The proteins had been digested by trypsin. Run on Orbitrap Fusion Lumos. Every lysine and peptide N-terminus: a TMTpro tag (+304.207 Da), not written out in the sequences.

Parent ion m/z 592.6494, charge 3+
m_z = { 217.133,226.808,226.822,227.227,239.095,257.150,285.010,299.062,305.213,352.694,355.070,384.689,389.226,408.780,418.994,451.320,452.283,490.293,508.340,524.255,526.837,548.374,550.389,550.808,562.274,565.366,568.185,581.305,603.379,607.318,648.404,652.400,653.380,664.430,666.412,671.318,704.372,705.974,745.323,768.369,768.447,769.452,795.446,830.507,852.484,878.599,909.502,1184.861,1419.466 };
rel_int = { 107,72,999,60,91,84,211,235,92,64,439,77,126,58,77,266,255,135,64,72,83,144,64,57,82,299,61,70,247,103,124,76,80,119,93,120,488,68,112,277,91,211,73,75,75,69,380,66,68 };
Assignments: y4 524.255, y5 +F 671.318, y6 +P 768.369, y6++ 384.689, b1 +F 452.283, b2 +L 565.366, b3 +T 666.412, b4 +E 795.446, b5 +G 852.484, b6 +G 909.502, y5-CH4SO 607.318, y6-CH4SO 704.372, b3-H2O 648.404, whole tag 305.213
Suggested sequence: FLTEGGVPFTM[Oxidation]TR
Reliability: 99%
Calculated monoisotopic mass: 1774.9248 Da
Error: +0.9 ppm
Intensity explained: 34%
Cleavages seen: 9 of 12
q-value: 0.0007
Order not shown by the fragments: T10-R13